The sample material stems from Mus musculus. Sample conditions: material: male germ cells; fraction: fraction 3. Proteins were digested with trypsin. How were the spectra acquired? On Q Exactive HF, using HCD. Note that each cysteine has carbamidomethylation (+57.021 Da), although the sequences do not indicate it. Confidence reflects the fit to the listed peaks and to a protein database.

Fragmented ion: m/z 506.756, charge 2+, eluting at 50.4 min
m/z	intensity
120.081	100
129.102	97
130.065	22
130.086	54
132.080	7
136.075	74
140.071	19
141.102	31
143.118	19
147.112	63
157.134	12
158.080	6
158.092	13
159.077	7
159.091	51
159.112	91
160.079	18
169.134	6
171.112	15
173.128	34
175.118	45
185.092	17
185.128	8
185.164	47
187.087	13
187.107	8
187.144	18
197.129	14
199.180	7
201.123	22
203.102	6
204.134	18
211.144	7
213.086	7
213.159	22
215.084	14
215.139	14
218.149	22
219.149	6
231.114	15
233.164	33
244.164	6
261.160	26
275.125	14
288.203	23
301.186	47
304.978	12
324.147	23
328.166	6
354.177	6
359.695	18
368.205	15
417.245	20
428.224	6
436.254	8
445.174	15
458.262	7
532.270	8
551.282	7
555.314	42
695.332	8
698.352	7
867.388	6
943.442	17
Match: SVQFDAFAK
Confidence: 99%
Also possible: none
Modified residues: none
Intensity explained: 33%
Backbone bonds with an ion: 6 of 8
Species: Mus musculus
Precursor neutral mass: 1011.497 Da
Order not fixed by the main ion series: S1-V2, A6-F7
Interpreted peaks: {"147.112": "y1 +K", "218.149": "y2 +A", "436.254": "y4 +AF", "551.282": "y5 +D", "698.352": "y6 +F", "187.107": "b2 +SV", "129.102": "y1-18", "130.086": "y1-17", "201.123": "y2-17", "159.112": "a2", "120.081": "immonium F"}